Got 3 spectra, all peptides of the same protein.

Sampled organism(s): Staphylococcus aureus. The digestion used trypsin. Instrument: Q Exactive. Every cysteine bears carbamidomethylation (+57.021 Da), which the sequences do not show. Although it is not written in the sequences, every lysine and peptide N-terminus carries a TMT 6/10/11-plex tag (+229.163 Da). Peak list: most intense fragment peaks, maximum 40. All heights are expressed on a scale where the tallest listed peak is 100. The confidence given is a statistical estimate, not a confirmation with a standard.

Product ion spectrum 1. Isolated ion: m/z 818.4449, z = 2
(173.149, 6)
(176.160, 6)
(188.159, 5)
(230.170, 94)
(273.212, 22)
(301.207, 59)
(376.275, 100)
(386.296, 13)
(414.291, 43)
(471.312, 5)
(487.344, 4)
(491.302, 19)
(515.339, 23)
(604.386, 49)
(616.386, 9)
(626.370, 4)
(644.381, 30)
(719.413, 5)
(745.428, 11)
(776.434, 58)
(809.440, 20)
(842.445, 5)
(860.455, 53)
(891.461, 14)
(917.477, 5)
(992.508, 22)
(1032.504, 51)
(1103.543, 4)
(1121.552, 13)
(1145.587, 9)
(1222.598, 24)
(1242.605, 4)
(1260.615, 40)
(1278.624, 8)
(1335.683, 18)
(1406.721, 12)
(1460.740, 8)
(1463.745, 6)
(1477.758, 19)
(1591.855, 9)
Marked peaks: 376.28 [y1 +K], 491.30 [y2 +D], 604.39 [y3 +I], 719.41 [y4 +D], 776.43 [y5 +G], 891.46 [y6 +D], 992.51 [y7 +T], 1121.55 [y8 +E], 1222.60 [y9 +T], 1335.68 [y10 +L], 301.21 [b1 +A], 414.29 [b2 +L], 515.34 [b3 +T], 644.38 [b4 +E], 745.43 [b5 +T], 860.46 [b6 +D], 917.48 [b7 +G], 1032.50 [b8 +D], 1145.59 [b9 +I], 1260.62 [b10 +D], 1103.54 [y8-H2O], 626.37 [b4-H2O], 842.45 [b6-H2O], 1242.61 [b10-H2O], 273.21 [a1], 386.30 [a2], 487.34 [a3], 616.39 [a4], 809.44 [parent-H2O²⁺], 230.17 [cleaved tag]
Candidates, best first:
1. ALTETDGDIDK (confidence 0.99)

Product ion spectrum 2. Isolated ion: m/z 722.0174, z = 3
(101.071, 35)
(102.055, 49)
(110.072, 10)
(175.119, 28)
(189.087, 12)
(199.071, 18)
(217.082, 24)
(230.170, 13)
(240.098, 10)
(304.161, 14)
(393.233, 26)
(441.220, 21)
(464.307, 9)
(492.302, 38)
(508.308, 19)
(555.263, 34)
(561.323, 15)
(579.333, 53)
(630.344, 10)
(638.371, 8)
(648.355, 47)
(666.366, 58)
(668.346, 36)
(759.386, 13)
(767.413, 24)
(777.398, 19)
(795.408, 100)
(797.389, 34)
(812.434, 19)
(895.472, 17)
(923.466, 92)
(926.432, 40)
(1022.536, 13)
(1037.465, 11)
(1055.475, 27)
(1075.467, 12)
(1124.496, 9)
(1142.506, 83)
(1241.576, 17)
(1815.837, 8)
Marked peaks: 175.12 [y1 +R], 304.16 [y2 +E], 441.22 [y3 +H], 555.26 [y4 +N], 668.35 [y5 +I], 797.39 [y6 +E], 926.43 [y7 +E], 1055.48 [y8 +E], 1142.51 [y9 +S], 1241.58 [y10 +V], 393.23 [b1 +Y], 492.30 [b2 +V], 579.33 [b3 +S], 666.37 [b4 +S], 795.41 [b5 +E], 923.47 [b6 +Q], 1022.54 [b7 +V], 1037.47 [y8-H2O], 1124.50 [y9-H2O], 561.32 [b3-H2O], 648.36 [b4-H2O], 777.40 [b5-H2O], 464.31 [a2], 638.37 [a4], 767.41 [a5], 895.47 [a6], 189.09 [int(SE-CO)], 199.07 [int(SE-H2O)], 217.08 [int(SE)], 101.07 [immonium Q], 102.06 [immonium E], 110.07 [immonium H], 230.17 [cleaved tag]
Candidates, best first:
1. YVSSEQVSEEEINHER (confidence 0.99)

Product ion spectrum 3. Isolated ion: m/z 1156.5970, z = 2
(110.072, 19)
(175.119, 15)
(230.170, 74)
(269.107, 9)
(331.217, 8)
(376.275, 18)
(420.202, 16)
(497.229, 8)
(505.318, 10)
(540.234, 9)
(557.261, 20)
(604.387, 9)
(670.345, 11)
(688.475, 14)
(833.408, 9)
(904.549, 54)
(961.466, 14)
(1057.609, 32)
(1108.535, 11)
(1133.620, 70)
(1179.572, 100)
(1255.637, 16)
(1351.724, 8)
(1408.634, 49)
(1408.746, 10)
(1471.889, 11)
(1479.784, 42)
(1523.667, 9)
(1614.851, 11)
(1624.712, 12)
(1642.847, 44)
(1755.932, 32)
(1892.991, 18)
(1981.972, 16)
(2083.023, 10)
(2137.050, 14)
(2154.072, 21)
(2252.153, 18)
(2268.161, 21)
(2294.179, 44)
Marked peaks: 175.12 [y1 +R], 420.20 [y4 +MGG], 557.26 [y5 +H], 670.35 [y6 +L], 833.41 [y7 +Y], 961.47 [y9 +GA], 1108.54 [y10 +F], 1179.57 [y11 +A], 1408.63 [y13 +ND], 1523.67 [y14 +D], 1624.71 [y15 +T], 1981.97 [y16 +K], 331.22 [b1 +T], 688.48 [b2 +K], 904.55 [b4 +TD], 1133.62 [b6 +ND], 1351.72 [b8 +AF], 1408.75 [b9 +G], 1479.78 [b10 +A], 1642.85 [b11 +Y], 1755.93 [b12 +L], 1892.99 [b13 +H], 540.23 [y5-NH3], 1614.85 [a11], 269.11 [int(HM)], 110.07 [immonium H], 230.17 [cleaved tag]
Candidates, best first:
1. TKTDNDAFGAYLHMGGR (confidence 0.99)

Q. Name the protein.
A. Elongation factor Ts (tsf, P64054).

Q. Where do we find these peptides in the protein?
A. ALTETDGDIDK (26-36), TKTDNDAFGAYLHMGGR (146-162), YVSSEQVSEEEINHER (192-207).

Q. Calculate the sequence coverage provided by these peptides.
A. Sequence coverage: 44/293 residues, 15%.